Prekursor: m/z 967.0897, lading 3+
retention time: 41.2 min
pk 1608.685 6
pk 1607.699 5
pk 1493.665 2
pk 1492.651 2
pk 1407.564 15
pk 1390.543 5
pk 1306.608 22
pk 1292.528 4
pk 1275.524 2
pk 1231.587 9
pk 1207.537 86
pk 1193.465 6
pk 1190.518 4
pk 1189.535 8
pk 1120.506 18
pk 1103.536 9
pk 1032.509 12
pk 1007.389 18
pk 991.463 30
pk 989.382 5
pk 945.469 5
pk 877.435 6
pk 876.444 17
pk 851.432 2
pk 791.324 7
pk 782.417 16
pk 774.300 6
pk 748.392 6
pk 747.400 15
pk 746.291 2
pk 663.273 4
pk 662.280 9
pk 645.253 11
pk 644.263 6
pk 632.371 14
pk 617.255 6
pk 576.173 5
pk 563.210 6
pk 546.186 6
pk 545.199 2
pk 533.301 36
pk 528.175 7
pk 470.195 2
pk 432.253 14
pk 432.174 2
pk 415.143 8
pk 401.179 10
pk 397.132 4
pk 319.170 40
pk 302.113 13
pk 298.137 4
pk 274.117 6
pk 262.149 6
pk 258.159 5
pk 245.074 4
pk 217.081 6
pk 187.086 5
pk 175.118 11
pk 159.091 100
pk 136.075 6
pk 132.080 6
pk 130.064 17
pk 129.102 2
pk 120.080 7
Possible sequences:
* QTDSMVETDWVDWVSEDEDVTIGSR - 99%
Mods: none
Mass error: -1.0 ppm
Backbone bonds with an ion: 20 of 24
Taxon: Vibrio cholerae
Peaks accounted for:
- 175.118: y1
- 262.149: y2
- 319.170: y3
- 432.253: y4
- 533.301: y5
- 632.371: y6
- 747.400: y7
- 876.444: y8
- 991.463: y9
- 1120.506: y10
- 1207.537: y11
- 1306.608: y12
- 1607.699: y14
- 432.174: b4
- 563.210: b5
- 662.280: b6
- 791.324: b7
- 1007.389: b9
- 1193.465: b10
- 1292.528: b11
- 1407.564: b12
- 1189.535: y11-H2O
- 1190.518: y11-NH3
- 415.143: b4-NH3
- 545.199: b5-H2O
- 546.186: b5-NH3
- 644.263: b6-H2O
- 645.253: b6-NH3
- 774.300: b7-NH3
- 989.382: b9-H2O
- 1275.524: b11-NH3
- 1390.543: b12-NH3
- 217.081: internal-TD
- 245.074: internal-ED
- 274.117: internal-DW-CO
- 302.113: internal-DW
- 401.179: internal-DWV
- 159.091: W immonium

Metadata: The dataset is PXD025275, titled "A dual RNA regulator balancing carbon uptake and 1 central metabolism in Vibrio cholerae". This sample is of Vibrio cholerae O1 biovar El Tor str. N16961 origin. Experimental condition: material: cell lysate immunoprecipitate; genotype: wild type with SPA-tagged vcdP over-expression plasmid; treatment: anti-FLAG pull-down; medium: LB; time: mid-log phase. The digesting enzyme was trypsin. MS instrument: Q Exactive Plus | fragmentation: HCD.